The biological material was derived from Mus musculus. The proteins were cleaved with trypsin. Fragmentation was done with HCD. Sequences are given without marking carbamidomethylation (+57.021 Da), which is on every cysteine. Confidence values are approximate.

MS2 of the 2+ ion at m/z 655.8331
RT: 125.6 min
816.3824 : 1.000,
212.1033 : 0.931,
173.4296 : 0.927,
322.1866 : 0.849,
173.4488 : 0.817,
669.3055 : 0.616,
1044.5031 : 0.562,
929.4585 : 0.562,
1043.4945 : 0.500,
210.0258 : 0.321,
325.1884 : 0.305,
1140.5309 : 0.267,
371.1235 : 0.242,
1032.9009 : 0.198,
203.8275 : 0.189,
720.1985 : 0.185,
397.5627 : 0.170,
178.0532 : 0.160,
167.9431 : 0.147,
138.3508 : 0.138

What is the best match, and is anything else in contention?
{"VAPNIFTMDFR": "99%"}

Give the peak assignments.
internal PN (212.1033) | y2 (322.1866) | internal PNI (325.1884) | y5 (669.3055) | y6 (816.3824) | y7 (929.4585) | y8 (1043.4945) | y8 iso1 (1044.5031) | y9 (1140.5309)

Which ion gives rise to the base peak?
The ion at m/z 816.3824 is y6, corresponding to the last 6 residues (FTMDFR), charge 1+.

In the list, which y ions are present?
y2, y5, y6, y7, y8 and y9.

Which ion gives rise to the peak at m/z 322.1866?
The ion y2 gives the peak at m/z 322.1866; it corresponds to the last 2 residues (FR), charge 1+.

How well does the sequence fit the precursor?
Against the calculated m/z of 655.8317, the error is +2.1 ppm.